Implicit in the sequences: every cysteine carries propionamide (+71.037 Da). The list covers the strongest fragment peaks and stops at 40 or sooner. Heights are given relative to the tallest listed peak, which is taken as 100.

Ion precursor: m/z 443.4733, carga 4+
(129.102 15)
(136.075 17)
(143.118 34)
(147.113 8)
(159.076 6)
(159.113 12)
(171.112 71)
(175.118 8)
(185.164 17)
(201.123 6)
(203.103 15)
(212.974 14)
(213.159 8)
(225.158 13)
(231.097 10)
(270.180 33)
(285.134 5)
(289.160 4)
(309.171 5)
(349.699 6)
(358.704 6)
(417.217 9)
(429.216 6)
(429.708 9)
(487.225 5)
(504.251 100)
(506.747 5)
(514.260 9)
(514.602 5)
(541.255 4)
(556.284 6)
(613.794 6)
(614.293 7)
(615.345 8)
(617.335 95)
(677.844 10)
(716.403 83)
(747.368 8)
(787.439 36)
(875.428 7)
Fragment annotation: 129.102 [y1-H2O] | 147.113 [y1] | 203.103 [a2] | 231.097 [b2] | 429.216 [y6-H2O 2+] | 429.708 [y6-NH3 2+] | 504.251 [b9-NH3 2+] | 506.747 [y7 2+] | 514.260 [y12 3+] | 556.284 [y8 2+] | 613.794 [y9 2+] | 614.293 [y9 2+ M+1] | 677.844 [y10 2+] | 747.368 [y5] | 875.428 [y6]
Peptide: TESVKDVHQWEERK (99%)
Molecular formula: C76H119N23O26
Mass error: -3.1 ppm
Cleavages seen: 8 of 13
From protein: 11-beta-hydroxysteroid dehydrogenase type 2 (HSD11B2, O77667)
Protein positions: 267-280
Species: Bos taurus
Neutral mass: 1769.864 Da
Stretches of unproven order: T1-E2, S3-V4, W10-R13

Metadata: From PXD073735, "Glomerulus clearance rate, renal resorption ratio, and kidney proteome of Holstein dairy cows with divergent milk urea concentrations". In terms of species, the sample is from Bos taurus. Conditions of this sample: strain: German Holstein; material: kidney cortex and medulla; medium: total mixed ration, 15% crude protein. The digest was prepared with trypsin. Spectrometer: Q Exactive HF.